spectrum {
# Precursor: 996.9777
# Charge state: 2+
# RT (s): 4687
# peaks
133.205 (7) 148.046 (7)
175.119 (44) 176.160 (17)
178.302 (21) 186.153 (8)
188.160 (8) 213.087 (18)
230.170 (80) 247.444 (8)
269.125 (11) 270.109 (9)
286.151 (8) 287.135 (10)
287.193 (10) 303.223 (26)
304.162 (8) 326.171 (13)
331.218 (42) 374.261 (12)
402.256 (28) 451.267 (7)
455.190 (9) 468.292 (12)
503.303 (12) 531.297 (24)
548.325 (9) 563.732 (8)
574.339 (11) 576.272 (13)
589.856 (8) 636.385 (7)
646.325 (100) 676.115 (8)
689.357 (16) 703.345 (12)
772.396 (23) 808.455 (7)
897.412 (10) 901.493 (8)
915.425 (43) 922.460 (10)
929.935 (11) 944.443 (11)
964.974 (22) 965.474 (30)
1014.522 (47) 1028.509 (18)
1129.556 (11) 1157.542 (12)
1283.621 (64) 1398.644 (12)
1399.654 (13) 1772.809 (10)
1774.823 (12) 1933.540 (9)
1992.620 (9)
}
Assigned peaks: 175.12 y1, 213.09 int(PD), 230.17 tag ion, 270.11 int(DGP), 286.15 y2-H2O, 287.14 y2-NH3, 303.22 a1, 304.16 y2, 326.17 int(PDL), 331.22 b1, 374.26 a2, 402.26 b2, 503.30 a3, 531.30 b3, 576.27 y5, 646.33 b4, 689.36 y6, 703.35 b5, 772.40 y7-CH4SO, 897.41 b7-H2O, 915.43 b7, 964.97 parent-CH4SO²⁺, 965.47 parent-CH4SO²⁺ iso1, 1014.52 y9-CH4SO, 1028.51 b8, 1129.56 a9, 1157.54 b9, 1283.62 y12-CH4SO, 1398.64 y13-CH4SO, 1399.65 b11-H2O
First choice: [TMT6plex]-TAEDGPDLEM[Oxidation]LSGQER (confidence 99%)
Molecular formula: C78[13C]4H134N21[15N]O33S | Calculated mass: 1991.9309 Da | Backbone bonds with an ion: 12 of 15 | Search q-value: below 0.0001 | Protein match: Peptidyl-prolyl cis-trans isomerase FKBP8 (Fkbp8, O35465) | Protein's organism: Mus musculus | Residues whose order the peaks leave open: P6-D7, S12-Q14

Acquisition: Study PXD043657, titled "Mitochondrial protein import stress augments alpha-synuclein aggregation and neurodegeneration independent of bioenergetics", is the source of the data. This one is from Mus musculus. Recorded for this sample: material: spinal cord, Triton X-100 insoluble fraction; extract: 0.5% Triton X-100 insoluble fraction. Digestion: trypsin. The data come from Orbitrap Fusion Lumos.